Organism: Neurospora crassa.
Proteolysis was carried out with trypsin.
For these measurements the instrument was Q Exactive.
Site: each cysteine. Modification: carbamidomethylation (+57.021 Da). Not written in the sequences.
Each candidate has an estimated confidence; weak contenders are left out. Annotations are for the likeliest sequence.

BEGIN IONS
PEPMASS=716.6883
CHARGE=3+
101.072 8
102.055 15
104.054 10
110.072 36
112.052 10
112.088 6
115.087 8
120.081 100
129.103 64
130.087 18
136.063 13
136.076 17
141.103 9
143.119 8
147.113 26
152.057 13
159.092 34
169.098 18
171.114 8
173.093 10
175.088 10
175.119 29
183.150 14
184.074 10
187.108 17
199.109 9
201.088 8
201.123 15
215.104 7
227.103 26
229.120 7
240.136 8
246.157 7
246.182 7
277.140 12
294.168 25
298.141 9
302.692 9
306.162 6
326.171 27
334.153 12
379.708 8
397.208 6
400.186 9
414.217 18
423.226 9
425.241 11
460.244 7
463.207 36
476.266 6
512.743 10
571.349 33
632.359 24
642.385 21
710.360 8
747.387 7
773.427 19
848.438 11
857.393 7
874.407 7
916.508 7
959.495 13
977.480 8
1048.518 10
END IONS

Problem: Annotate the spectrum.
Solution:
m/z 147.113: y1 +K
m/z 246.182: y2 +V
m/z 571.349: y5 +PEV
m/z 642.385: y6 +A
m/z 773.427: y7 +M
m/z 959.495: y8 +W
m/z 294.168: b2 +HR
m/z 400.186: b6(2+)
m/z 129.103: y1-H2O
m/z 130.087: y1-NH3
m/z 277.140: b2-NH3
m/z 187.108: b3-H2O(2+)
m/z 460.244: b4-H3PO4
m/z 379.708: b7-H3PO4(2+)
m/z 423.226: b8-H3PO4(2+)
m/z 463.207: b8-H2O(2+)
m/z 512.743: b9-H2O(2+)
m/z 141.103: AP-CO internal
m/z 169.098: AP internal
m/z 199.109: PE-CO internal
m/z 201.123: EV-CO internal
m/z 227.103: PE internal
m/z 229.120: EV internal
m/z 298.141: APE internal
m/z 326.171: PEV internal
m/z 397.208: APEV internal
m/z 425.241: PEVV internal
m/z 101.072: Imm-Q
m/z 102.055: Imm-E
m/z 104.054: Imm-M
m/z 110.072: Imm-H
m/z 112.088: Imm-R-NH3
m/z 120.081: Imm-F
m/z 159.092: Imm-W

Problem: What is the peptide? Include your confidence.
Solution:
1) HRPS(+79.97)LQGSVFWMAPEVVK (very likely, 95%)

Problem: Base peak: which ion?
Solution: Peak m/z 120.081 -> Imm-F: the immonium ion of phenylalanine.